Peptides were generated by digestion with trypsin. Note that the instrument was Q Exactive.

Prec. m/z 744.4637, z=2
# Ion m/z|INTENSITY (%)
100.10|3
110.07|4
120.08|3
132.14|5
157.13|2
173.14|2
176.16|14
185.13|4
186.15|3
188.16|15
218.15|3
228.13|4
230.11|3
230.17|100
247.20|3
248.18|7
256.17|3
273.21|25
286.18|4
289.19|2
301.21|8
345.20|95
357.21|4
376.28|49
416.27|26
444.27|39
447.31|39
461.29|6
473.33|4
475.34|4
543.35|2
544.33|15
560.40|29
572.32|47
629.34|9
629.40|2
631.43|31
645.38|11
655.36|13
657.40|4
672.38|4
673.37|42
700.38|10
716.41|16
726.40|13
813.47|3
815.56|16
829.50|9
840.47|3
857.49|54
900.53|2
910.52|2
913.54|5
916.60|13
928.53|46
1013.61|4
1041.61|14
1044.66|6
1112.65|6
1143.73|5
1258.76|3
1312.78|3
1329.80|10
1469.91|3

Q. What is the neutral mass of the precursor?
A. 1486.913 Da [(m/z − 1.00728) × 2].

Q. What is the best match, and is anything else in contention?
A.
- [+229.1629]-DVQTALALAK[+229.1629] (99%)

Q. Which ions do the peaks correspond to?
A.
AL internal 185.13
VQ internal 228.13
QT internal 230.11
tag ion 230.17
ALA internal 256.17
TAL internal 286.18
b1 345.20
TALA internal 357.21
y1 376.28
a2 416.27
b2 444.27
y2 447.31
a3 544.33
y3 560.40
b3 572.32
y4 631.43
a4 645.38
b4-H2O 655.36
b4 673.37
b5-H2O 726.40
y6 815.56
a6 829.50
b6-NH3 840.47
b6 857.49
a7 900.53
b7-H2O 910.52
y7 916.60
b7 928.53
a8 1013.61
b8 1041.61
y8 1044.66
b9 1112.65
y9 1143.73